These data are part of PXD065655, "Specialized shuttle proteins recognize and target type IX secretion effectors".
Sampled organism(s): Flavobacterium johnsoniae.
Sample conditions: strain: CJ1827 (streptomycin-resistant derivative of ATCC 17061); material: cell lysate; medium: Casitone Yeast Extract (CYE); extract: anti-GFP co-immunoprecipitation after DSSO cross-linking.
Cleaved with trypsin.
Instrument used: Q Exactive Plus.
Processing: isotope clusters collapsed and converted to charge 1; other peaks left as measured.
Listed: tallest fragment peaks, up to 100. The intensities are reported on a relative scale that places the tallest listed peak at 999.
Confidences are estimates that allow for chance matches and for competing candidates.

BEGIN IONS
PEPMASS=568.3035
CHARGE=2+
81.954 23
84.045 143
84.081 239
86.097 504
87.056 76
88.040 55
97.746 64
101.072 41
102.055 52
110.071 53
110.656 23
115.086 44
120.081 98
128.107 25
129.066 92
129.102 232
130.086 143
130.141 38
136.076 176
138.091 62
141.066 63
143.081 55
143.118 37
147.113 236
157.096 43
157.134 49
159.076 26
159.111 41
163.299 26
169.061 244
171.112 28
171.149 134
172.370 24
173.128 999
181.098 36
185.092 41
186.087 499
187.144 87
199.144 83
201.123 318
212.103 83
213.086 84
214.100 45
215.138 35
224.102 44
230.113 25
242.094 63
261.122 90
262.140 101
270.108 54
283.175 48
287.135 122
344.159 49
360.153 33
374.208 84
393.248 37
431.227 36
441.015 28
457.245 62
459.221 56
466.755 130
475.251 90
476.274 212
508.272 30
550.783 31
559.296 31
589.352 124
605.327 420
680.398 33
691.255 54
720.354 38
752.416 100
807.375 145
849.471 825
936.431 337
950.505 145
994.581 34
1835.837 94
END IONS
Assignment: GQTPYITIDK [0.99]
Mods: none | Molecular formula: C51H82N12O17 | Calculated mass: 1134.5921 Da | Error: +0.3 ppm | Intensity explained: 47% | Precursor neutral mass: 1134.592 Da | Stretches of unproven order: G1-Q2, T7-I8
Annotated peaks: y7+ at 849.471 | imm. L/I at 86.097 | b2+ at 186.087 | b2-NH3+ at 169.061 | imm. K-NH3 at 84.081 | y1+ at 147.113 | y1-H2O+ at 129.102 | y4+ at 476.274 | imm. Y at 136.076 | imm. Q-NH3 at 84.045 | y1-NH3+ at 130.086 | y8-H2O++ at 466.755 | y5+ at 589.352 | b3+ at 287.135 | y2+ at 262.140 | y6+ at 752.416 | int. TPYI at 475.251 | int. PYI at 374.208 | imm. D at 88.040 | b3-NH3+ at 270.108 | imm. Q at 101.072 | p-H2O++ at 559.296